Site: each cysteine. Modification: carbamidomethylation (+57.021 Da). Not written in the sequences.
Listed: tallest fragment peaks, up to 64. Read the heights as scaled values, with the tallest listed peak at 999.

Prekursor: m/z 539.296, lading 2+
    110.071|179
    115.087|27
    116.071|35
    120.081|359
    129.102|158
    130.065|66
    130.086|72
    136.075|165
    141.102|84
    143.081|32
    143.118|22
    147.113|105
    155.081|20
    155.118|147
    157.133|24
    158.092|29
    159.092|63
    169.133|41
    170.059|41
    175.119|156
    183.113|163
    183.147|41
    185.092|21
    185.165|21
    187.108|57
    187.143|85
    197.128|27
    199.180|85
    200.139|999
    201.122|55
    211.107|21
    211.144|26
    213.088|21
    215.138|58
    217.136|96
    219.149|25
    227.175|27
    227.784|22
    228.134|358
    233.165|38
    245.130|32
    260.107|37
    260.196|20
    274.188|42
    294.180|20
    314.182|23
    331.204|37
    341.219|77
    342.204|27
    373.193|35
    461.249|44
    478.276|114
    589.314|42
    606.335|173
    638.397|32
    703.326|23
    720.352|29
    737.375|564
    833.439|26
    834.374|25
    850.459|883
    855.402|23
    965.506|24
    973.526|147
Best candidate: NIIMQFGVR
Certainty: 0.99
PTMs: none
Formula: C48H80N14O12S
Backbone bonds with an ion: 6 of 8
Protein match: CCR4-NOT transcription complex subunit 1 (Cnot1, Q6ZQ08)
Protein positions: 275-283
Neutral mass: 1076.577 Da
Order not shown by the fragments: N1-I2, F6-G7
Fragment annotation: 200.139 is a2, 850.459 is y7, 737.375 is y6, 120.081 is imm(F), 228.134 is b2, 606.335 is y5, 175.119 is y1, 478.276 is y4, 217.136 is internal-IM-CO, 199.180 is internal-II-CO, 341.219 is b3, 461.249 is y4-NH3, 274.188 is y2, 589.314 is y5-NH3, 260.107 is internal-MQ, 373.193 is internal-IMQ, 245.130 is internal-IM, 158.092 is y1-NH3, 720.352 is y6-NH3, 227.175 is internal-II, 833.439 is y7-NH3, 314.182 is y3-NH3, 211.107 is b2-NH3

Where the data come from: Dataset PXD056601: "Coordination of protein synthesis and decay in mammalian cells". Source species: Mus musculus. The digest was prepared with trypsin. How were the spectra acquired? On Orbitrap Exploris 480, using HCD.